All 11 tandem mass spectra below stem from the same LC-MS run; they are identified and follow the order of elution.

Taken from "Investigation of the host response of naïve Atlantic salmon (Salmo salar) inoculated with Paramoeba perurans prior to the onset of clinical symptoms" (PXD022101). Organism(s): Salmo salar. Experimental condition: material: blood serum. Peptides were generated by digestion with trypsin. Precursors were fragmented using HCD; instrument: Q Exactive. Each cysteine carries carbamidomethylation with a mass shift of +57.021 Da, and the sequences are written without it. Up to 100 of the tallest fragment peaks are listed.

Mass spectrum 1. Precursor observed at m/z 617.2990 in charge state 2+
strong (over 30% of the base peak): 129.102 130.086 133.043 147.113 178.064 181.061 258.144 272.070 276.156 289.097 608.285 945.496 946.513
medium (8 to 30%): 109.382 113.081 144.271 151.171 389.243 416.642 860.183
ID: CQAQNKDLEK [0.90]
PTMs: only the fixed ones | Formula: C49H84N16O19S
Ions assigned:
129.102: y1-H2O
147.113: y1
289.097: b2
133.043: a1
130.086: y1-NH3
258.144: y2-H2O
945.496: y8
276.156: y2
272.070: b2-NH3
389.243: y3

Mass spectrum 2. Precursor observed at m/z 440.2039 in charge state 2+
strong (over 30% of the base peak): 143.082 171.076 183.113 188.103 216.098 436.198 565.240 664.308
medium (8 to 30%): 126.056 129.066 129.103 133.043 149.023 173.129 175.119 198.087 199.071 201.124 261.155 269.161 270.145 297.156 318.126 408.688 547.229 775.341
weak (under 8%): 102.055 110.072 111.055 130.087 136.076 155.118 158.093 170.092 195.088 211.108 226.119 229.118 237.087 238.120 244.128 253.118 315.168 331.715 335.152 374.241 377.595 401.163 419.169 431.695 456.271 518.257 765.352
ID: NTVETCR [0.99]
PTMs: only the fixed ones | Formula: C33H58N12O14S
Ions assigned:
565.240: y4
664.308: y5
188.103: a2
436.198: y3
216.098: b2
183.113: TV-H2O internal
175.119: y1
198.087: b2-H2O
547.229: y4-H2O
173.129: TV-CO internal
201.124: TV internal
133.043: immonium C(cam)
297.156: b3-H2O
318.126: y2-NH3
199.071: b2-NH3
335.152: y2
102.055: immonium E
229.118: VE internal
211.108: VE-H2O internal
431.695: parent-NH3 2+
158.093: y1-NH3
315.168: b3
419.169: y3-NH3
765.352: y6

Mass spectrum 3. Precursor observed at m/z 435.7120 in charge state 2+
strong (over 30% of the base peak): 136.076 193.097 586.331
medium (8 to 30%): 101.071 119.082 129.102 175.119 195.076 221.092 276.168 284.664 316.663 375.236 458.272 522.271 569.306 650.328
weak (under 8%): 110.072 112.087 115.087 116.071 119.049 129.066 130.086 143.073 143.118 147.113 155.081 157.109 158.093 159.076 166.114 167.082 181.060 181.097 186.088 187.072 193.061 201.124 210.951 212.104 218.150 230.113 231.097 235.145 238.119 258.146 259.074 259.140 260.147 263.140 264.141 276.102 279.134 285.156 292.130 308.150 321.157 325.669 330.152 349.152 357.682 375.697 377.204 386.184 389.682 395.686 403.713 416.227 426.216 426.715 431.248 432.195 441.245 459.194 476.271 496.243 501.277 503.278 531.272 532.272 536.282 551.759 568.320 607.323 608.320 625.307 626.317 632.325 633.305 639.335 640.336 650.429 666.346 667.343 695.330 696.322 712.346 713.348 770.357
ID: GYQM[+15.9949]VTR [0.99]
PTMs: oxidation on M4 | Formula: C36H59N11O12S
Ions assigned:
193.097: a2
136.076: immonium Y
586.331: y5-CH4SO
175.119: y1
316.663: y5-H2O 2+
650.328: y5
458.272: y4-CH4SO
375.236: y3
276.168: y2
101.071: immonium Q
522.271: y4
221.092: b2
633.305: y5-NH3
158.093: y1-NH3
259.140: y2-NH3
325.669: y5 2+
112.087: immonium R-NH3
321.157: a3
349.152: b3
292.130: YQ internal
403.713: parent-CH4SO 2+
201.124: VT internal
157.109: y1-H2O
276.102: QM[+15.9949] internal
632.325: y5-H2O

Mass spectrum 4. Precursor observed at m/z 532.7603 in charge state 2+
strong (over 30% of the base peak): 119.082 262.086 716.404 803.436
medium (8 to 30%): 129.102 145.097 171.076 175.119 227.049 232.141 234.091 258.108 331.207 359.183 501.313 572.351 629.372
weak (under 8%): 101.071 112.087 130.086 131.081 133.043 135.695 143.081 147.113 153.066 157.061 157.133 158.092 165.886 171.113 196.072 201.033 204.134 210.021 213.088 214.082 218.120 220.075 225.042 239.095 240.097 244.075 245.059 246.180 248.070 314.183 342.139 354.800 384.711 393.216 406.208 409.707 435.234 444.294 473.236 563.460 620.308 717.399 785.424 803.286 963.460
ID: TCSSGAGLVGR [0.99]
PTMs: only the fixed ones | Formula: C41H73N15O16S
Ions assigned:
803.436: y9
716.404: y8
262.086: b2
629.372: y7
501.313: y5
234.091: a2
572.351: y6
232.141: y2
331.207: y3
175.119: y1
133.043: immonium C(cam)
248.070: CS internal
785.424: y9-H2O
393.216: y9-H2O 2+
158.092: y1-NH3
171.113: GL internal
444.294: y4
963.460: y10
220.075: CS-CO internal
473.236: y10-H2O 2+
112.087: immonium R-NH3
314.183: y3-NH3
244.075: b2-H2O

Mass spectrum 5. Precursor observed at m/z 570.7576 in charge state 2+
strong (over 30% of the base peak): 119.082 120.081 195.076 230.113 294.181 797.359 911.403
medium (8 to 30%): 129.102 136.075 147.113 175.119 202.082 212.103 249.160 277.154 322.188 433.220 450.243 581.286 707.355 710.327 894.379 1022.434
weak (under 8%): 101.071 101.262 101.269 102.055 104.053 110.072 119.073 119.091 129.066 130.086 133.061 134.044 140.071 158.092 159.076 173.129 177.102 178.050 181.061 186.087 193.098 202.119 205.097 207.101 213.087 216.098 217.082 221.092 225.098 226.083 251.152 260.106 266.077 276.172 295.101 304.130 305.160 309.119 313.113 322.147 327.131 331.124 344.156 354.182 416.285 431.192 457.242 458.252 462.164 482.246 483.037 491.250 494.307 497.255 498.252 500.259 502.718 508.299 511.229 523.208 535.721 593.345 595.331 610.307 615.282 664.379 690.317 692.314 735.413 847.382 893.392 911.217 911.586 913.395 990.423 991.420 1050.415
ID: TQNSEMQFR [0.99]
PTMs: none | Formula: C46H73N15O17S
Ions assigned:
911.403: y7
230.113: b2
120.081: immonium F
797.359: y6
581.286: y4
175.119: y1
894.379: y7-NH3
710.327: y5
322.188: y2
212.103: b2-H2O
450.243: y3
1022.434: y8-NH3
202.082: NS internal
433.220: y3-NH3
213.087: b2-NH3
511.229: y8-H2O 2+
101.071: immonium Q
202.119: a2
305.160: y2-NH3
344.156: b3
260.106: MQ internal
158.092: y1-NH3
102.055: immonium E
692.314: y5-H2O
893.392: y7-H2O
462.164: NSEM internal
331.124: NSE internal
327.131: b3-NH3
104.053: immonium M
313.113: NSE-H2O internal
217.082: SE internal
431.192: b4

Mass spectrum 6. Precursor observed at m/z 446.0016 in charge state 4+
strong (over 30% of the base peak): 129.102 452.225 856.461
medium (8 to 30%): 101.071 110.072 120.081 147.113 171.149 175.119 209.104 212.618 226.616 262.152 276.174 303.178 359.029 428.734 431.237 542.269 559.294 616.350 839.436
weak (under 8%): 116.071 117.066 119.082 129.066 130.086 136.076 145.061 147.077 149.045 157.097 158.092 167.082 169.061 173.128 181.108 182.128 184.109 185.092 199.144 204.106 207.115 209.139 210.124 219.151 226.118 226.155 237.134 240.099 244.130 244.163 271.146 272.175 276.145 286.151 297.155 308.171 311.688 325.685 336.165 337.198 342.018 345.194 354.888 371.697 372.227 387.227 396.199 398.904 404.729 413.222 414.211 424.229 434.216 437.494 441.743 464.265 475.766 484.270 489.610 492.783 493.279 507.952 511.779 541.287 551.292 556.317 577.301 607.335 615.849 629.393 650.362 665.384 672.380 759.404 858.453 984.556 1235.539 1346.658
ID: DKAHVVFKPSLQQQR [0.99]
PTMs: none | Formula: C79H129N25O22
Ions assigned:
856.461: y7
452.225: b4
431.237: y3
120.081: immonium F
559.294: y4
175.119: y1
209.104: AH internal
428.734: y7 2+
542.269: y4-NH3
110.072: immonium H
226.616: b4 2+
839.436: y7-NH3
303.178: y2
171.149: VV-CO internal
101.071: immonium Q
424.229: a4
551.292: b5
759.404: y6
297.155: b3-H2O
199.144: VV internal
308.171: AHV internal
226.118: b2-H2O
492.783: y8 2+
672.380: y5
615.849: y10 2+
441.743: parent-NH3 4+
185.092: PS internal
286.151: y2-NH3
325.685: b6 2+
414.211: y3-NH3
181.108: AH-CO internal
489.610: y12 3+
371.697: y6-NH3 2+
157.097: PS-CO internal
607.335: y10-NH3 2+
337.198: KAH internal
158.092: y1-NH3
167.082: PS-H2O internal
209.139: HV-CO internal
226.155: KP internal
484.270: y8-NH3 2+
665.384: y11 2+
650.362: b6
237.134: HV internal
984.556: y8
541.287: y4-H2O
413.222: y3-H2O
434.216: b4-H2O
244.130: b2

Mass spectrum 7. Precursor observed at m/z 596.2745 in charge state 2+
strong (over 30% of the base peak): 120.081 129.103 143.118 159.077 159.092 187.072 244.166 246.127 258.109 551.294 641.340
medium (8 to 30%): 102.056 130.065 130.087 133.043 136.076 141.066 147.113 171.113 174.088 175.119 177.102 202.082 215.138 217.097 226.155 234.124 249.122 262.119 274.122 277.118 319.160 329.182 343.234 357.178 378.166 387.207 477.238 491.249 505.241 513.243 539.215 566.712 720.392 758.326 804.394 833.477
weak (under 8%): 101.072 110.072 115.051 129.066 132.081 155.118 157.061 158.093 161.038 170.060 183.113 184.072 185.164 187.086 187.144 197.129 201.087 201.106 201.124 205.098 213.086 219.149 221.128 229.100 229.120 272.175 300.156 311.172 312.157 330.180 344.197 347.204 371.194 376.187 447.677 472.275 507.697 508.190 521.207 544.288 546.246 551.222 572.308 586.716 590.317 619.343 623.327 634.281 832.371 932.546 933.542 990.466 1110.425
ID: NSWGLEWGDK [0.90]
PTMs: none | Formula: C54H74N14O17
Ions assigned:
159.092: immonium W
129.103: y1-H2O
804.394: y7
147.113: y1
174.088: a2
505.241: y4
130.087: y1-NH3
202.082: b2
319.160: y3
102.056: immonium E
990.466: y8
634.281: y5
184.072: b2-H2O
Further peaks fit a co-eluting peptide: GEAVLTFEVPK (2+, m/z 595.33): b2 187.072, y2 244.166, b3 258.109, y3 343.234, b4 357.178, y4 472.275, y5 619.343, y6 720.392, y7 833.477, y8 932.546

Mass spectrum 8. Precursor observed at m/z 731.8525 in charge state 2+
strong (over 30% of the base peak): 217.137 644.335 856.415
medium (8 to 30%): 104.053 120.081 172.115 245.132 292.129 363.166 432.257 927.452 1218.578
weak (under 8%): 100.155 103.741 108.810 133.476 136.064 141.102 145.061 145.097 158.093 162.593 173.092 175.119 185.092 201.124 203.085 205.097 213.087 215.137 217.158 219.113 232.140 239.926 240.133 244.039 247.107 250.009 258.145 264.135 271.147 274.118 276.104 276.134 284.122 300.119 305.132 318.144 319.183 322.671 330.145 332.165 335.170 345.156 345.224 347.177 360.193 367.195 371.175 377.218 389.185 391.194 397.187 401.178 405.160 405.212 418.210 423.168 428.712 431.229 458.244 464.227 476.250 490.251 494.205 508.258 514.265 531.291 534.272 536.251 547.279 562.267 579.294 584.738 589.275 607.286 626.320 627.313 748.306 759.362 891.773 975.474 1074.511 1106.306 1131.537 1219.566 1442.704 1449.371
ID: MLSGFAPDPDSLGR [0.99]
PTMs: none | Formula: C63H99N17O21S
Ions assigned:
644.335: y6
856.415: y8
217.137: a2
292.129: SGF internal
432.257: y4
927.452: y9
120.081: immonium F
245.132: b2
104.053: immonium M
1218.578: y12
363.166: SGFA internal
1131.537: y11
428.712: y8 2+
175.119: y1
213.087: PD internal
332.165: b3
1074.511: y10
508.258: a5
276.134: GFA internal
274.118: SGF-H2O internal
759.362: y7
201.124: LS internal
205.097: GF internal
185.092: PD-CO internal
232.140: y2
589.275: b6-H2O
371.175: b4-H2O
627.313: y6-NH3
579.294: a6
389.185: b4
219.113: FA internal
145.061: SG internal
626.320: y6-H2O
464.227: y9 2+
345.224: y3
405.212: LSGF internal
536.251: b5
607.286: b6
240.133: LSG-H2O internal
284.122: APD internal
258.145: LSG internal
300.119: PDS internal
547.279: y5
158.093: y1-NH3

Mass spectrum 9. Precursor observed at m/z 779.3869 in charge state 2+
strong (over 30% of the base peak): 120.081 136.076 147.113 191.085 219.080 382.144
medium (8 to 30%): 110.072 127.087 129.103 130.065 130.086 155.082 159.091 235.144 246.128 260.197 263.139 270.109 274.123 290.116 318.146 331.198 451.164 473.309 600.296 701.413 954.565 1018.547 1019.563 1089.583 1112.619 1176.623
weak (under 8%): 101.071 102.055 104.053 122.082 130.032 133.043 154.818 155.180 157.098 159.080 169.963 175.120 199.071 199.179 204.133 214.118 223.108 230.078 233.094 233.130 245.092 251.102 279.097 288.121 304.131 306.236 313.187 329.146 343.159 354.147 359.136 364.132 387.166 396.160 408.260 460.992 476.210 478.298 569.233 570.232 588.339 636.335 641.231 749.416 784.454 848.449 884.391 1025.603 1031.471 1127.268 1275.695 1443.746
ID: M[+15.9949]AYSAGLM[+15.9949]IDNVLK [0.99]
PTMs: oxidation on M1 and oxidation on M8 | Formula: C67H112N16O22S2
Ions assigned:
219.080: b2
191.085: a2
136.076: immonium Y
382.144: b3
147.113: y1
129.103: y1-H2O
318.146: b3-CH4SO
260.197: y2
155.082: b2-CH4SO
130.086: y1-NH3
954.565: y9-CH4SO
473.309: y4
1018.547: y9
1089.583: y10
1176.623: y11
701.413: y6
451.164: b4-H2O
588.339: y5
233.094: YS-H2O internal
251.102: YS internal
104.053: immonium M
1275.695: y12-CH4SO
848.449: y7
223.108: YS-CO internal
214.118: NV internal
784.454: y7-CH4SO
329.146: DNV internal
1025.603: y10-CH4SO
364.132: b3-H2O
230.078: DN internal
343.159: IDN internal
354.147: a3

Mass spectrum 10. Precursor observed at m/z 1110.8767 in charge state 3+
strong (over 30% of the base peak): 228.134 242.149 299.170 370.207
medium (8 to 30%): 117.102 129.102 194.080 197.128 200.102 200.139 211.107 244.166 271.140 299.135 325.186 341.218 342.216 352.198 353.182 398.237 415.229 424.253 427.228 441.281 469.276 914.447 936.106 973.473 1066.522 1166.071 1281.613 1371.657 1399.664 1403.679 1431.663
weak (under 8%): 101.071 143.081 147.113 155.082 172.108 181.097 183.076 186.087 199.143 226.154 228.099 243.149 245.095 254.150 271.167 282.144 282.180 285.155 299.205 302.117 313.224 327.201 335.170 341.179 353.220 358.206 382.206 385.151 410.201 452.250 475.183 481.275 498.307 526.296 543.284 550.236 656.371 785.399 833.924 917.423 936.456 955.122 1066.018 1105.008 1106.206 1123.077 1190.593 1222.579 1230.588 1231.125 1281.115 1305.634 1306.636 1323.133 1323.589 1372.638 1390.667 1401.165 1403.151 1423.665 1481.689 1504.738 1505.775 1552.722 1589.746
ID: VQAAVGPM[+15.9949]TESLGQGQGQAAKDYIEELQGNPK [0.99]
PTMs: oxidation on M8 | Formula: C141H228N40O51S
Ions assigned:
299.170: b3
228.134: b2
370.207: b4
242.149: LQ internal
211.107: b2-NH3
271.140: QAA internal
353.182: b4-NH3
244.166: y2
200.102: QA internal
469.276: b5
325.186: AVGP internal
1431.663: y27 2+
129.102: y1-H2O
415.229: y4
352.198: b4-H2O
441.281: a5
1281.613: y24 2+ isotope
914.447: y8
973.473: y18 2+
200.139: a2
1166.071: y22 2+
656.371: y6
226.154: y2-H2O
936.456: y17-NH3 2+
1190.593: y10
101.071: immonium Q
143.081: AA internal
172.108: QA-CO internal
1066.018: y20 2+
1552.722: b16-H2O
543.284: y5
254.150: VGP internal
245.095: PM[+15.9949] internal
1306.636: y11 isotope
526.296: b6
155.082: GP internal
1281.115: y24 2+
358.206: y3
1504.738: y13
302.117: GPM[+15.9949] internal
282.144: b3-NH3
186.087: GQ internal
1403.151: y26 2+
341.179: y3-NH3
1230.588: y23 2+
1305.634: y11
475.183: PM[+15.9949]TE internal
452.250: b5-NH3
147.113: y1
785.399: y7

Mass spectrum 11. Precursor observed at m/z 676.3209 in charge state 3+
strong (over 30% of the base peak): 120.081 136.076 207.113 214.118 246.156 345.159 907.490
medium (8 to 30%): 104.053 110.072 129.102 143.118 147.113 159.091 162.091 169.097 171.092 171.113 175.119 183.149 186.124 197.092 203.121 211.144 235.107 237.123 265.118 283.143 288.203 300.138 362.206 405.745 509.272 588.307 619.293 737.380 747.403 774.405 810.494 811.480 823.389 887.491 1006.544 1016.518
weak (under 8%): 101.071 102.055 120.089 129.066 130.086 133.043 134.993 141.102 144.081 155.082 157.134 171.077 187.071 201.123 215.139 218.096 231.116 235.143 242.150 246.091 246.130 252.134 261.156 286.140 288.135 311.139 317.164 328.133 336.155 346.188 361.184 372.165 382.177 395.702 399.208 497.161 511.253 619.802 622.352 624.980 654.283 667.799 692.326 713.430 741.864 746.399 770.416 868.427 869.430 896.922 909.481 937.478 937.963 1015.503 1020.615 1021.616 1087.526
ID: SFFYVDDHELSVNIDAR [0.99]
PTMs: none | Formula: C91H131N23O30
Ions assigned:
207.113: a2
120.081: immonium F
246.156: y2
136.076: immonium Y
110.072: immonium H
175.119: y1
235.107: b2
887.491: y8
774.405: y7
1016.518: y9
823.389: y14 2+
588.307: y5
896.922: y15 2+
741.864: y13 2+
692.326: y12 2+
361.184: y3
497.161: DDHE internal
102.055: immonium E
382.177: b3